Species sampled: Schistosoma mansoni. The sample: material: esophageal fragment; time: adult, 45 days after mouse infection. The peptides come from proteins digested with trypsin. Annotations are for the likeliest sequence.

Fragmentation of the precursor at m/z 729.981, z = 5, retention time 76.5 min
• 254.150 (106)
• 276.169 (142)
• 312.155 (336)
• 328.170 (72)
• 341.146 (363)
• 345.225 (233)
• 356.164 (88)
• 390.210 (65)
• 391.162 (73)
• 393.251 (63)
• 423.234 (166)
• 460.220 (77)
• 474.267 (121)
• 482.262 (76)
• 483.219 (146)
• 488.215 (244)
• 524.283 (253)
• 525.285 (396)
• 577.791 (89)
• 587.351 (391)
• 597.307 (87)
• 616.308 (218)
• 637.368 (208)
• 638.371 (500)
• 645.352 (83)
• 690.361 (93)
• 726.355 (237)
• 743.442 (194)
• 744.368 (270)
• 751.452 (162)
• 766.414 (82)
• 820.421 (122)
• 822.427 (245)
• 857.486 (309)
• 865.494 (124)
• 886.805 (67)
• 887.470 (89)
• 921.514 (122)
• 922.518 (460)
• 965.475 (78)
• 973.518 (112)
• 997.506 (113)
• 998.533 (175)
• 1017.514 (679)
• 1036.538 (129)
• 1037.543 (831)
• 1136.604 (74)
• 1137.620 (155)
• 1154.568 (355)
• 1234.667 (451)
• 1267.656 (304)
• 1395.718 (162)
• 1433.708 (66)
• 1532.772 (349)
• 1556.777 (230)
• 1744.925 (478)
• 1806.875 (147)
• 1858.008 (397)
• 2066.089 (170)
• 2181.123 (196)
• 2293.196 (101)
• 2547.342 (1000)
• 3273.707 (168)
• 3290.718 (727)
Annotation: y(3) (345.225), y(4) (474.267), y(5) (587.351), y(7) (743.442), y(8) (857.486), y(9) (1017.514), y(10) (1154.568), y(10)^2 (577.791), y(11) (1267.656), y(12) (1395.718), y(13) (1532.772), y(15) (1744.925), y(16) (1858.008), y(18) (2066.089), y(19) (2181.123), y(23) (2547.342), y(29) (3290.718), b(3) (356.164), y(29)-17 (3273.707), a(3) (328.170), int PGV (254.150), int FK (276.169), int PNE (341.146), int NEF (391.162), int PGVID (482.262), int PNEF (488.215), int PNEFK (616.308), int PNEFKQ (744.368)
Peptide: C[Pyro-carbamidomethyl]IVPNEFKQPGVIDAHLVLHQLHC[Carbamidomethyl]NGVLEGIR
How sure: 70%
Other candidates: another sequence or form (confidence 30%)